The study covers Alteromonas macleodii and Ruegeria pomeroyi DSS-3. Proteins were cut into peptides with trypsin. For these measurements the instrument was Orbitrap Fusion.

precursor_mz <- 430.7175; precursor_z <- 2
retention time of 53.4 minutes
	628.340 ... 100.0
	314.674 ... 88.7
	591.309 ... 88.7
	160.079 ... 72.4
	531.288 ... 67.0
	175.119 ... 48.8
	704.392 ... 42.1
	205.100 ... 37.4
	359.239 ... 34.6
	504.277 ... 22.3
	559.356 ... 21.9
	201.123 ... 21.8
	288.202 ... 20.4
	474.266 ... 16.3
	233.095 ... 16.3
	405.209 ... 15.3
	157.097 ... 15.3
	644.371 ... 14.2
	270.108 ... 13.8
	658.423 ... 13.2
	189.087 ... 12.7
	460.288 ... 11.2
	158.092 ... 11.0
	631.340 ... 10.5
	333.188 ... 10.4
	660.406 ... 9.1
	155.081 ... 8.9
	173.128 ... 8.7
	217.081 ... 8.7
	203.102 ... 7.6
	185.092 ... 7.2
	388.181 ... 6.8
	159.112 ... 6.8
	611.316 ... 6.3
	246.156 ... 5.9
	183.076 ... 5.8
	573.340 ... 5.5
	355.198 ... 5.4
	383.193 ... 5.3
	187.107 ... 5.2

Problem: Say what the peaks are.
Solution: 175.119 is y1 +R; 246.156 is y2 +A; 359.239 is y3 +L; 474.266 is y4 +D; 531.288 is y5 +G; 628.340 is y6 +P; 314.674 is y6++; 233.095 is b2 +MT; 158.092 is y1-NH3; 611.316 is y6-NH3; 205.100 is a2; 155.081 is internal PG; 270.108 is internal PGD; 383.193 is internal PGDL

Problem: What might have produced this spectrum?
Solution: MTPGDLAR (confidence 99%)
Probably co-isolated: GVISVTER (2+), giving 157.097 is b2; 405.209 is y3; 504.277 is y4; 591.309 is y5; 704.392 is y6